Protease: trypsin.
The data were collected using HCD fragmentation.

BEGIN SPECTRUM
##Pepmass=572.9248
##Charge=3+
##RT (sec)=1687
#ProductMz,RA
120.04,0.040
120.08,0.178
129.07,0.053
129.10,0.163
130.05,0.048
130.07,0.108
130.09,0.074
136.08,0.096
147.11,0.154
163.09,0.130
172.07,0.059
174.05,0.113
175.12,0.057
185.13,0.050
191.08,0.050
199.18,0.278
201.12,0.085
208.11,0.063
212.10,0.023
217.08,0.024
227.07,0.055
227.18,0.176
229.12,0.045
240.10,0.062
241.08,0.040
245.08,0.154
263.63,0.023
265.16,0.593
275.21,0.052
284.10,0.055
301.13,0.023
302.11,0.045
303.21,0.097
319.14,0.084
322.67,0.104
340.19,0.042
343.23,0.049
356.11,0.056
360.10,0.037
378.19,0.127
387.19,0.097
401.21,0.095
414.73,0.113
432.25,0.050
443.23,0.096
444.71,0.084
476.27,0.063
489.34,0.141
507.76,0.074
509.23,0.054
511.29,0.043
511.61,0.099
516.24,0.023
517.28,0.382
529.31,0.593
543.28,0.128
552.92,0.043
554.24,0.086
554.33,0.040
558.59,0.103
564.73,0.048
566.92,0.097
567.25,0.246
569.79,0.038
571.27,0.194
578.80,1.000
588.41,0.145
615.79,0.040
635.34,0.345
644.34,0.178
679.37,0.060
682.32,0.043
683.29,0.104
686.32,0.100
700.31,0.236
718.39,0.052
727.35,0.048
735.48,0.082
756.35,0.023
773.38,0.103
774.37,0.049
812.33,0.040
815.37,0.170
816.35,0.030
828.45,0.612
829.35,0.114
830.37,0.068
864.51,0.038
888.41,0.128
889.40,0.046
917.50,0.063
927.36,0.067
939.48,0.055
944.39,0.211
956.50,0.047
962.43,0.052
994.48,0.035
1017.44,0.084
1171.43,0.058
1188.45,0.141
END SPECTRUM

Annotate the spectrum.
y4²⁺: 265.16
y4: 529.31
prec-NH3³⁺: 567.25
b5: 700.31
b7: 944.39
b4: 571.27
y5: 644.34
y1-H2O: 129.10
y1: 147.11
b9: 1188.45
a4: 543.28
y7: 888.41
y6-H2O²⁺: 378.19
b6: 829.35
y5²⁺: 322.67
b5-NH3: 683.29
y6: 773.38
prec-H2O³⁺: 566.92
y6²⁺: 387.19
y2: 303.21
b4-NH3: 554.24
y7²⁺: 444.71
y8: 1017.44
y1-NH3: 130.09
b7-NH3: 927.36
b1: 172.07
b9-NH3: 1171.43
y8²⁺: 509.23
y3: 432.25
b6-NH3: 812.33
int(DED): 360.10
y6-NH3: 756.35

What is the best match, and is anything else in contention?
[+43.0058]-QRGWEEDEDPERK, probability 99%

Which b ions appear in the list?
b1, b4, b5, b6, b7 and b9.

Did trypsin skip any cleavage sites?
Count: 2. Location: after R2 and R12.

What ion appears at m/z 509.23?
The ion observed at m/z 509.23 is y8²⁺. It represents the last 8 residues (EDEDPERK), charge 2+.

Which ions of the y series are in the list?
y1, y2, y3, y4, y5, y6, y7 and y8.